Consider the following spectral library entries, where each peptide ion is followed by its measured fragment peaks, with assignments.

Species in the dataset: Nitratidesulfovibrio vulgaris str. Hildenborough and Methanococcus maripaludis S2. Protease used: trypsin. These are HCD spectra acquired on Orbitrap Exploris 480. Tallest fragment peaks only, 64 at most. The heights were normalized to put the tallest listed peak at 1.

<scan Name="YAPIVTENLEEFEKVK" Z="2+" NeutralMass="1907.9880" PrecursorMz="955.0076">
<mz>120.0811 129.1025 130.0868 136.0759 147.1129 183.1496 207.1132 211.1446 228.1703 235.1082 246.1820 282.1847 310.2132 332.1612 374.2773 381.2509 393.2507 411.2624 417.2521 445.2452 473.2791 503.3199 516.3198 522.2968 540.3052 544.3160 650.3893 654.3480 683.3508 732.8840 764.9023 767.4317 779.4312 789.4323 828.9481 829.4456 837.9540 855.8936 856.3842 873.4713 908.4751 945.9930 946.4904 949.7679 950.1083 1021.5615 1025.5182 1118.5648 1135.6041 1137.5806 1219.5824 1247.6429 1264.6422 1301.6335 1318.6444 1348.6766 1365.6940 1446.7456 1447.7346 1448.7198 1464.7642 1577.8485 1578.8567 1674.8953</mz>
<relInt>0.04 0.22 0.03 0.10 0.07 0.49 0.15 0.47 0.04 0.14 0.07 0.03 0.26 0.18 0.09 0.05 0.05 0.07 0.10 0.13 0.03 0.07 0.07 0.03 0.05 0.10 0.09 0.03 0.04 0.18 0.05 0.04 0.10 0.03 0.07 0.13 1.00 0.06 0.03 0.10 0.14 0.07 0.10 0.04 0.05 0.10 0.03 0.04 0.20 0.03 0.07 0.03 0.20 0.04 0.09 0.05 0.63 0.03 0.04 0.03 0.35 0.05 0.05 0.07</relInt>
<ion>"imm(F)" "y1-H2O" "y1-NH3" "imm(Y)" "y1" "int PI-CO" "a2" "int PI" "y2-H2O" "b2" "y2" "int API" "int PIV" "b3" "y3" "int APIV" "" "int PIVT" "a4" "b4" "" "y4" "a5" "" "int PIVTE" "b5" "y5" "int PIVTEN" "y11++" "y12++" "" "" "y6" "y13++" "y14-H2O++" "y14-NH3++" "y14++" "" "" "y15++" "y7" "p-H2O++" "p-NH3++" "" "" "y8" "" "" "y9" "" "" "" "y10" "" "" "y11-NH3" "y11" "y12-H2O" "y12-NH3" "" "y12" "y13" "y13 13C" "y14"</ion>
</scan>
Confidence: 99%

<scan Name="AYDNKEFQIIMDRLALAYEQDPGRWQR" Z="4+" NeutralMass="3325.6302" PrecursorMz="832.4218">
<mz>120.0814 129.1027 136.0762 143.1185 175.1196 200.1403 207.1138 228.1353 235.1089 299.1735 350.1375 375.2056 391.7081 400.2215 428.2163 521.7651 620.3300 648.3332 702.3519 719.3710 721.3182 745.1356 745.3901 745.6376 773.8937 774.1437 774.3950 777.7431 782.4110 799.4319 814.6647 814.9125 815.1589 817.4119 820.4346 821.0845 823.9286 828.1647 828.4154 851.4135 852.4297 869.4515 912.4684 951.4630 952.4653 955.1649 993.1815 1025.8527 1031.5248 1051.5353 1052.5331 1121.5734 1122.5719 1123.5702 1174.6040 1175.6154 1216.6387 1217.6355 1236.6504 1256.1089 1264.6178 1266.0957 1435.7407 1436.7367</mz>
<relInt>0.03 0.06 0.08 0.02 0.04 0.11 0.13 0.08 0.04 0.02 0.03 0.03 0.03 1.00 0.03 0.04 0.04 0.02 0.02 0.03 0.04 0.05 0.08 0.06 0.06 0.08 0.08 0.03 0.03 0.02 0.04 0.07 0.07 0.03 0.05 0.03 0.03 0.13 0.16 0.02 0.03 0.12 0.20 0.03 0.07 0.06 0.04 0.04 0.12 0.04 0.05 0.02 0.04 0.05 0.03 0.03 0.04 0.06 0.03 0.02 0.12 0.03 0.03 0.06</relInt>
<ion>"imm(F)" "" "imm(Y)" "" "y1" "" "a2" "" "b2" "" "b3" "" "y6-NH3++" "y6++" "" "y8++" "y15+++" "" "y17+++" "b18+++" "b6" "y24++++" "y24++++ 13C" "y24++++ 13C2" "y25++++" "y25++++ 13C" "y25++++ 13C2" "y19+++" "y6-NH3" "y6" "y26++++" "y26++++ 13C" "y26++++ 13C2" "" "y20+++" "" "" "p-NH3++++" "p-NH3++++ 13C" "" "" "" "y22+++" "" "" "y23+++" "y24+++" "" "y25+++" "" "" "" "" "" "" "" "" "" "" "b21-NH3++" "b21++" "" "" ""</ion>
</scan>
Confidence: 99%

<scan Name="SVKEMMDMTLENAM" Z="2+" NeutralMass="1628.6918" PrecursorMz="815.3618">
<mz>102.0554 104.0533 110.0716 120.0812 129.1027 136.0763 143.1185 150.0590 155.0819 158.0930 159.1133 169.0979 171.1136 175.1199 183.1495 186.0881 187.1087 187.1446 201.1245 215.1401 221.0964 226.0847 226.1197 243.1346 244.0943 297.1208 315.1304 335.1378 338.2085 357.1775 361.1896 389.1850 444.2482 458.3134 518.2192 520.2256 573.3422 575.2874 609.8300 638.3399 647.7786 706.3307 740.8271 741.3267 743.4529 766.2910 821.3527 830.4789 867.3385 887.4986 952.3886 1035.4376 1050.5629 1053.4442 1074.6051 1121.6027 1148.5255 1166.5167 1187.6881 1218.6552 1275.6738 1295.5812 1296.5669 1388.7510</mz>
<relInt>0.13 0.26 0.13 0.14 0.73 0.15 0.13 0.26 0.07 0.17 0.24 0.12 0.08 0.12 0.09 0.25 0.10 0.09 0.09 0.51 0.24 0.10 0.14 0.42 0.13 0.09 0.08 0.21 0.09 0.11 0.09 0.10 0.17 0.27 0.16 0.07 0.09 0.18 0.44 0.19 0.10 0.12 0.08 0.08 0.14 0.09 0.18 0.21 0.12 1.00 0.13 0.24 0.63 0.24 0.09 0.20 0.08 0.12 0.09 0.54 0.54 0.12 0.09 0.14</relInt>
<ion>"imm(E)" "imm(M)" "" "" "" "" "" "y1" "" "" "a2" "b2-H2O" "" "" "" "" "b2" "" "" "" "y2" "" "" "" "" "int ENA-H2O" "int ENA" "y3" "" "int LEN" "" "int KEM" "b4" "" "b9-H2O++" "int KEMM" "" "b5" "" "" "" "b6" "b13++" "b13++ 13C" "" "" "b7" "" "" "" "b8" "b9-H2O" "" "b9" "" "" "b10-H2O" "b10" "" "" "" "b11" "" ""</ion>
</scan>
Confidence: 99%

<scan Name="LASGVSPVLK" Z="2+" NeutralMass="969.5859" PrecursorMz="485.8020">
<mz>120.0811 129.1025 130.0865 136.0762 145.0612 147.1130 157.1339 157.1506 159.0769 169.1341 175.1185 185.1289 197.1287 217.1379 218.1505 226.1197 227.1760 242.1880 244.1295 244.1642 260.1975 266.1516 272.1623 284.1613 310.2143 311.1714 315.1640 321.7127 331.1609 341.2197 363.2139 382.2480 384.7352 393.7399 397.2480 420.2550 428.2148 434.2525 455.2740 456.2391 456.3192 476.7944 499.2847 509.2740 525.3374 527.2788 543.3513 598.3196 612.3661 622.3553 629.3755 640.3698 642.4210 649.3269 650.3328 693.3925 699.4417 711.4067 725.4236 768.4672 786.4741 796.4646 839.4998 857.5114</mz>
<relInt>0.03 0.08 0.03 0.05 0.03 0.07 0.53 0.01 0.02 0.02 0.02 0.35 0.02 0.03 0.01 0.03 0.02 0.02 0.03 0.01 0.10 0.01 0.03 0.04 0.03 0.01 0.02 0.01 0.02 0.03 0.03 0.01 0.04 0.02 0.03 0.08 0.02 0.02 0.03 0.01 0.26 0.04 0.02 0.02 0.03 0.05 0.29 0.01 0.02 0.02 0.03 0.03 0.10 0.02 0.04 0.02 0.26 0.02 0.03 0.04 1.00 0.05 0.06 0.34</relInt>
<ion>"" "y1-H2O" "y1-NH3" "" "int SG" "y1" "a2" "" "int AS" "int PV-CO" "" "b2" "int PV" "" "" "int SGV-H2O" "" "y2-H2O" "int SGV" "a3" "y2" "int VSP-H2O" "b3" "int VSP" "int PVL" "b4-H2O" "" "y6++" "int SGVS" "y7-H2O++" "" "" "y8-H2O++" "y8++" "int SPVL" "y9-H2O++" "" "" "" "" "y4" "p-H2O++" "" "" "y5-H2O" "" "y5" "" "" "" "" "" "y6" "" "" "b8-H2O" "y7" "b8" "" "y8-H2O" "y8" "" "y9-H2O" "y9"</ion>
</scan>
Confidence: 99%

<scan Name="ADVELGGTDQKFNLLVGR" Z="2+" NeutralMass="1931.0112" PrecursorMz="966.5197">
<mz>101.0723 107.3945 107.4501 110.0717 120.0815 129.1026 136.0762 147.1136 175.1198 197.1296 201.1254 229.1202 232.1412 258.1464 286.1410 300.1585 331.2088 361.2012 387.1906 409.2560 415.1839 437.2537 444.2983 500.2707 528.2698 531.2258 668.2856 671.4267 674.3751 698.4254 702.8864 759.4301 759.9294 814.9559 815.4406 818.4965 819.4853 823.9537 824.4587 858.4023 873.4831 873.9844 926.9525 931.4965 936.4633 946.5891 948.4872 949.4761 957.5067 957.9998 958.4886 958.9730 1074.6459 1085.5754 1178.5878 1189.6603 1191.5815 1290.7343 1347.7407 1404.7697 1517.8506 1518.8499 1570.7006 1571.7249</mz>
<relInt>0.10 0.15 0.15 0.50 0.16 0.78 0.18 0.22 0.42 0.12 0.10 0.16 0.46 0.10 0.43 0.10 0.25 0.18 0.17 0.15 0.68 0.46 0.23 0.12 0.15 0.15 0.12 0.27 0.14 0.15 0.42 0.43 0.49 0.09 0.12 0.41 0.16 0.25 0.29 0.12 0.38 0.51 0.15 0.12 0.09 0.24 0.12 0.26 0.34 0.80 0.57 0.10 0.35 0.10 0.11 0.25 0.12 0.16 0.28 1.00 0.20 0.21 0.15 0.13</relInt>
<ion>"imm(Q)" "" "" "" "imm(F)" "" "" "" "y1" "" "int VE-CO" "int VE" "y2" "a3" "b3" "int ELG" "y3" "" "a4" "" "b4" "" "y4" "a5" "b5" "" "" "y6" "y12++" "" "y13++" "y14++" "y14++ 13C" "" "y15-NH3++" "y7" "" "y15++" "y15++ 13C" "" "y16++" "y16++ 13C" "" "" "" "y8" "" "" "p-H2O++" "p-NH3++" "" "" "y9" "" "" "y10" "" "y11" "y12" "y13" "y14" "y14 13C" "" ""</ion>
</scan>
Confidence: 99%

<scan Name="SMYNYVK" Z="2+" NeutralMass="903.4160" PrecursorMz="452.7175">
<mz>104.0531 129.1025 130.0865 136.0759 143.0817 143.0932 147.1130 171.0768 191.0852 219.0804 228.1706 233.0915 235.1440 246.1818 250.1193 261.0869 263.1392 267.1159 278.1140 377.1829 385.1981 396.1572 409.1520 409.2478 413.1831 428.7132 429.2059 441.1777 495.2219 506.2653 512.2512 523.2895 534.2546 540.2467 542.3323 544.2216 572.2172 668.3440 669.3241 686.3519 697.3386 705.3492 817.3934</mz>
<relInt>0.06 0.07 0.06 0.19 0.94 0.01 0.11 0.03 0.68 0.11 0.01 0.01 0.02 0.12 0.03 0.02 0.01 0.04 0.33 0.05 0.01 0.02 0.02 0.14 0.02 0.02 0.01 0.32 0.03 0.04 0.03 0.18 0.01 0.05 0.02 0.01 0.01 0.01 0.03 1.00 0.01 0.02 0.09</relInt>
<ion>"imm(M)" "y1-H2O" "y1-NH3" "imm(Y)" "" "" "y1" "" "a2" "b2" "y2-H2O" "" "int YV-CO" "y2" "int YN-CO" "" "int YV" "" "int YN" "int NYV" "" "" "int MYN" "y3" "" "" "" "int YNY" "" "y4-NH3" "" "y4" "" "int YNYV" "" "" "int MYNY" "" "y5-NH3" "y5" "" "" "y6"</ion>
</scan>
Confidence: 99%